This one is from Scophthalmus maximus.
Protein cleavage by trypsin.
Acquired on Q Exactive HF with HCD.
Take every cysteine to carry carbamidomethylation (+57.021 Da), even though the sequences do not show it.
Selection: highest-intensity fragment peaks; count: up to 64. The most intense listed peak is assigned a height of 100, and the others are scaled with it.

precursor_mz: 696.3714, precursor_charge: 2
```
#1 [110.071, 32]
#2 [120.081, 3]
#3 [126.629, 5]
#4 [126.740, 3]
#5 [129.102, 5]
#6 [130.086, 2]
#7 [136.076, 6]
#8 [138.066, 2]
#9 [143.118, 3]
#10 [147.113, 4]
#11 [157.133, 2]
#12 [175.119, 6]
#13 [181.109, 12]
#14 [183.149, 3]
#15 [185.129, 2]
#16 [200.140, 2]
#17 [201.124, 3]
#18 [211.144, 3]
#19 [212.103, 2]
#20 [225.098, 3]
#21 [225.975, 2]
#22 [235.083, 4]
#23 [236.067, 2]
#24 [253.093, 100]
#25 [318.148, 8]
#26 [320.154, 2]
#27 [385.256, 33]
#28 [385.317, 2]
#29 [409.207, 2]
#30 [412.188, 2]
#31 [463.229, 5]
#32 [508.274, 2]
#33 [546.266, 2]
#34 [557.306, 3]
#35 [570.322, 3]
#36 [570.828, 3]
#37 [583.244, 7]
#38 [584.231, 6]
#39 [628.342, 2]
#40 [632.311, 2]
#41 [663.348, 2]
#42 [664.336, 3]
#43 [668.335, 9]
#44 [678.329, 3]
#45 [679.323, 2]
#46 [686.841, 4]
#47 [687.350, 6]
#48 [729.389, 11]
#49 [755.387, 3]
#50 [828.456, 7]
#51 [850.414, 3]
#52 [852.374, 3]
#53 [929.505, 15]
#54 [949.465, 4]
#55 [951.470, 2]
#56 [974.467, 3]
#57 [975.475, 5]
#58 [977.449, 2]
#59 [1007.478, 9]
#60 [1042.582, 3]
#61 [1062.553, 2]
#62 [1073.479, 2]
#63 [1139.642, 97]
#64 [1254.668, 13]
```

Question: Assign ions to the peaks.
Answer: 110.071 immonium H; 175.119 y1; 183.149 int(PI-CO); 201.124 int(TV); 211.144 int(PI); 225.098 a2; 235.083 b2-H2O; 253.093 b2; 385.256 y3; 463.229 b4; 546.266 b5-H2O; 557.306 y5; 570.322 y11++; 570.828 y11++ 13C; 628.342 y6; 663.348 b6; 729.389 y7; 828.456 y8; 929.505 y9; 1007.478 b10; 1042.582 y10; 1139.642 y11; 1254.668 y12

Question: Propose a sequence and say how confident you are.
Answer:
1) HDPITVTAGDPLR - 0.99

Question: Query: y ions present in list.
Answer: y1, y3, y5, y6, y7, y8, y9, y10, y11 and y12.

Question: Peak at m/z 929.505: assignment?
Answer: The annotation at m/z 929.505 is y9, which stands for the last 9 residues (TVTAGDPLR), charge 1+.

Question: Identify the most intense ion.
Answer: The peak at m/z 253.093 is b2: the first 2 residues (HD), charge 1+.